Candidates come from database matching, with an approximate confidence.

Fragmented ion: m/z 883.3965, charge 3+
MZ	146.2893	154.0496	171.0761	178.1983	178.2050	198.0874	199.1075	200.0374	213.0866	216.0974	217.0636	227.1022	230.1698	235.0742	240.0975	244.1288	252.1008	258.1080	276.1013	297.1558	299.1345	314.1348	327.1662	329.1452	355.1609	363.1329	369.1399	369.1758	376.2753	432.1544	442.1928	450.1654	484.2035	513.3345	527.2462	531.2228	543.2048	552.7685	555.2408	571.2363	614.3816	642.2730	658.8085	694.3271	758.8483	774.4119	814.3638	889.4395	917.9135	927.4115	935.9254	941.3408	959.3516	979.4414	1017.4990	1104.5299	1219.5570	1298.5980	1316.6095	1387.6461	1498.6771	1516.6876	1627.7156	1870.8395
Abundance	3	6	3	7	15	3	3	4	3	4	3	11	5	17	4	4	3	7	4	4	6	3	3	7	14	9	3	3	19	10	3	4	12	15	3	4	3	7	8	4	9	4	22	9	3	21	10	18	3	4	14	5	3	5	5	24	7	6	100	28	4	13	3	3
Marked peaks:
m/z 376.28: y1 +K(tmt)
m/z 513.33: y2 +H
m/z 614.38: y3 +T
m/z 774.41: y4 +C(cam)
m/z 889.44: y5 +D
m/z 1017.50: y6 +Q
m/z 1104.53: y7 +S
m/z 552.77: y7^2+
m/z 1219.56: y8 +D
m/z 1316.61: y9 +P
m/z 658.81: y9^2+
m/z 1387.65: y10 +A
m/z 694.33: y10^2+
m/z 1516.69: y11 +E
m/z 758.85: y11^2+
m/z 1870.84: y14 +PEQ
m/z 935.93: y14^2+
m/z 979.44: y15^2+ +S
m/z 235.07: b2 +SM(ox)
m/z 363.13: b3 +Q
m/z 450.17: b4 +S
m/z 1298.60: y9-H2O
m/z 1498.68: y11-H2O
m/z 1627.72: y12-NH3
m/z 814.36: y12-NH3^2+
m/z 927.41: y14-NH3^2+
m/z 171.08: b2-CH4SO
m/z 217.06: b2-H2O
m/z 299.13: b3-CH4SO
m/z 432.15: b4-H2O
m/z 531.22: b5-H2O
m/z 198.09: int(QS-H2O)
m/z 199.11: int(PE-CO)
m/z 213.09: int(PD)
m/z 216.10: int(QS)
m/z 227.10: int(PE)
m/z 240.10: int(EQ-H2O)
m/z 258.11: int(EQ)
m/z 276.10: int(M(ox)Q)
m/z 314.13: int(SPE)
m/z 327.17: int(AASP)
m/z 329.15: int(QEA)
m/z 355.16: int(PEQ)
m/z 442.19: int(SPEQ)
m/z 484.20: int(PEQE)
m/z 543.20: int(PDSQD)
m/z 555.24: int(PEQEA)
m/z 230.17: whole tag
Assignment: SM(ox)QSVAASPEQEAPDSQDC(cam)THK(tmt) - secure
Calculated monoisotopic mass: 2647.1693 Da
Intensity explained: 87%
Observed mass: 2647.168 Da
Residues the ladder does not order: S1-M2, V5-A7, P9-Q11

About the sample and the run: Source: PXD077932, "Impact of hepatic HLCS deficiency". Sample organism: Mus musculus. Sample details: run type: fraction series; material: liver; genotype: Hlcs floxed; time: 24 h fasted; tmt mix: eGFP-injected control and iCre-injected Hlcs liver knockout; fraction: 23. Digestion of the proteins employed trypsin. Spectra were acquired by HCD fragmentation; the instrument was Orbitrap Fusion Lumos.